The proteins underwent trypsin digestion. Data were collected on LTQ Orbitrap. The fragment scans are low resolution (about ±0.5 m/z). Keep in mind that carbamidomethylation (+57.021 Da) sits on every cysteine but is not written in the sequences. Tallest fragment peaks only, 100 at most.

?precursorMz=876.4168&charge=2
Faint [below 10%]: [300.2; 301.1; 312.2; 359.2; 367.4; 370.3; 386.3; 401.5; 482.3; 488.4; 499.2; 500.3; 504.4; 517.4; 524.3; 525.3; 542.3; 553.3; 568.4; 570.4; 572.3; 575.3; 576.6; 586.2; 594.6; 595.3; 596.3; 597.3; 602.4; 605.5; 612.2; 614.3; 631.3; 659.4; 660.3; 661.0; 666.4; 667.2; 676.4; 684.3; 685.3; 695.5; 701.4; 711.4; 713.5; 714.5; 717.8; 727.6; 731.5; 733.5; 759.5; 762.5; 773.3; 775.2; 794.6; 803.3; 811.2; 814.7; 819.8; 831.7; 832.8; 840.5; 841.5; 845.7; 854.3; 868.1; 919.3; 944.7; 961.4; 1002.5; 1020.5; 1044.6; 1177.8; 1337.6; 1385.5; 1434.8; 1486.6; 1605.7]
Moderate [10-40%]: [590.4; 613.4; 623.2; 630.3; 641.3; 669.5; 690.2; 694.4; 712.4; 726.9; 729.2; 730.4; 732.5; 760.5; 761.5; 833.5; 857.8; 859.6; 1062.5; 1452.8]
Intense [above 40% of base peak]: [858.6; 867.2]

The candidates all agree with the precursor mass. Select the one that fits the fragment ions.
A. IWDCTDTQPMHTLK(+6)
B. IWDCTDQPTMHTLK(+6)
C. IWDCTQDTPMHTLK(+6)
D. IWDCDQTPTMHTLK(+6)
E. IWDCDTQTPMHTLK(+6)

Option: E; peptide: IWDCDTQTPMHTLK(+6). Matched ions (b and y): 16 for A, 16 for B, 17 for C, 16 for D and 19 for E.

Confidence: 99%
Explained peaks:
300.2 → b2
367.4 → y3
504.4 → y4
575.3 → b4
669.5 → y11(2+)
690.2 → b5
726.9 → y12(2+)
732.5 → y6
733.5 → y6 iso1
773.3 → b6-18
819.8 → y13(2+)
833.5 → y7
867.2 → prec-18(2+)
919.3 → b7
1002.5 → b8-18
1020.5 → b8
1044.6 → y9-18
1062.5 → y9
1337.6 → y11
1385.5 → b11
1434.8 → y12-18
1452.8 → y12
1486.6 → b12